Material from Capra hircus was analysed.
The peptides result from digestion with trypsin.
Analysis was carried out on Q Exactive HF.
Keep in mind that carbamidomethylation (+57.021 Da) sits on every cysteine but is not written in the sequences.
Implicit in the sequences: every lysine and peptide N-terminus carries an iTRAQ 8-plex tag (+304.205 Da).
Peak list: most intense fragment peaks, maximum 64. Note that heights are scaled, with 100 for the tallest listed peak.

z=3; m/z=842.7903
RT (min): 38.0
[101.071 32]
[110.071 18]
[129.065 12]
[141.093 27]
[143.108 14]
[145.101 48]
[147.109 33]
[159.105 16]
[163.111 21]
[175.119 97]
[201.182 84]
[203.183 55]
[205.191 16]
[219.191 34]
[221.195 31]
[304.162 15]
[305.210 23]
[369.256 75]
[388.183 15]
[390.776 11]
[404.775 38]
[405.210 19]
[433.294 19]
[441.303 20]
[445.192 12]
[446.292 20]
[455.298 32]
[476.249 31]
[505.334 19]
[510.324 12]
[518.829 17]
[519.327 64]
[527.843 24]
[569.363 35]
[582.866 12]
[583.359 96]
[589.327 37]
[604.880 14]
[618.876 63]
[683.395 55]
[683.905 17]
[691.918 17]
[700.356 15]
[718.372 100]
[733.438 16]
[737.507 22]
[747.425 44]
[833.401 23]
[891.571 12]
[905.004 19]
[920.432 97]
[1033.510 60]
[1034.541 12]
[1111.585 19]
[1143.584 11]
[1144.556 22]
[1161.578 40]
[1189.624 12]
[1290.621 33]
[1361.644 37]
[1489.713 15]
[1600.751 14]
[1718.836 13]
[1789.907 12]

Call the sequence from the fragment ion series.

The 3+ precursor at m/z 842.7903 corresponds to a neutral mass of 2525.349 Da.

From the C-terminus, the y series, with water plus one proton (19.018) as its origin:
y1 175.119: +156.101 = R
y2 304.162: +129.043 = E
y3 405.210: +101.048 = T
y4 476.249: +71.039 = A
y5 589.327: +113.078 = L/I
y6 718.372: +129.045 = E
y7 833.401: +115.029 = a mass that would fit D
y8 920.432: +87.031 = S
y9 1033.510: +113.078 = L/I
y10 1161.578: +128.068 = Q
y11 1290.621: +129.043 = E
y12 1361.644: +71.023 = A
y13 1489.713: +128.069 = Q
y15 1718.836: +229.123 = possibly Q + T
Subtracting the last y ion from MH+: 807.52 = an unresolved gap

Reading, N- to C-terminus: {807.52}{229.123}QAEQLS{115.029}ELATER (unresolved stretches are given as masses). Leu and Ile weigh the same, so both are written L.

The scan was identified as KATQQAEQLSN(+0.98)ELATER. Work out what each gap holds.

Gap 807.52 -> (+304.21)-K(+304.21)A (807.543)
Gap 229.123 -> TQ (229.106)
Gap 115.029 -> N(+0.98) (115.027)
Its calculated mass is 2525.355 Da, and the precursor gives 2525.349.

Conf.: confident
Matched peaks: 101.071 [imm Q], 175.119 [y1], 304.162 [y2], 305.210 [whole tag], 369.256 [b1++], 388.183 [y3-NH3], 404.775 [b2++], 405.210 [y3], 445.192 [int LSN(+0.98)E], 446.292 [b3-H2O++], 455.298 [b3++], 476.249 [y4], 510.324 [b4-H2O++], 519.327 [b4++], 583.359 [b5++], 589.327 [y5], 618.876 [b6++], 683.395 [b7++], 700.356 [y6-H2O], 718.372 [y6], 737.507 [b1], 747.425 [b8++], 833.401 [y7], 891.571 [b3-H2O], 905.004 [b11++], 920.432 [y8], 1033.510 [y9], 1143.584 [y10-H2O], 1144.556 [y10-NH3], 1161.578 [y10], 1290.621 [y11], 1361.644 [y12], 1489.713 [y13], 1600.751 [y14-NH3], 1718.836 [y15]